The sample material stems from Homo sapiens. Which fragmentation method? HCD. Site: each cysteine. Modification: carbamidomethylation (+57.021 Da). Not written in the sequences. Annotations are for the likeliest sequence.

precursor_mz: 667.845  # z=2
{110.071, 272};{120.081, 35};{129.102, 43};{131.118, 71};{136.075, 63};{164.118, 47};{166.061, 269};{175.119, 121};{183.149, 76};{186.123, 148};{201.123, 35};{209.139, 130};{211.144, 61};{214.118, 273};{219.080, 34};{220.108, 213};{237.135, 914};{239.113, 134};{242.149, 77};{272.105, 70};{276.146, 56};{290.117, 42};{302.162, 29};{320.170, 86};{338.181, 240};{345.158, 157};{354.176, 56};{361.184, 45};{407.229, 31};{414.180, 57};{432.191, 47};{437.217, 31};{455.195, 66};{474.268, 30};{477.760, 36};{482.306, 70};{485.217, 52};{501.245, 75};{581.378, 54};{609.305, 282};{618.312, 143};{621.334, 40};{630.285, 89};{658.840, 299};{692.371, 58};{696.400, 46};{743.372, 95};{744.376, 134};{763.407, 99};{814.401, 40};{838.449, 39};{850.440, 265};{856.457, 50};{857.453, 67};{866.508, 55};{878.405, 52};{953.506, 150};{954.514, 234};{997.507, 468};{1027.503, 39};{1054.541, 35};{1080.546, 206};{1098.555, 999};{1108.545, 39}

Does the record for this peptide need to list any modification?
No, nothing to report.

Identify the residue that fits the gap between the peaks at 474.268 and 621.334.
A gap of 147.066 fits phenylalanine (F), residue mass 147.068.

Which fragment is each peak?
175.119	y1 +R
361.184	y3 +GE
474.268	y4 +L
621.334	y5 +F
692.371	y6 +A
763.407	y7 +A
850.440	y8 +S
997.507	y9 +F
1098.555	y10 +T
618.312	y11++ +H
237.135	b2 +VH
338.181	b3 +T
1080.546	y10-H2O
609.305	y11-H2O++
320.170	b3-H2O
209.139	a2
658.840	parent-H2O++
239.113	int(HT)
110.071	H immonium
120.081	F immonium

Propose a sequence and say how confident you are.
VHTFSAAFLGER
Certainty: 99%
Other candidates: n/a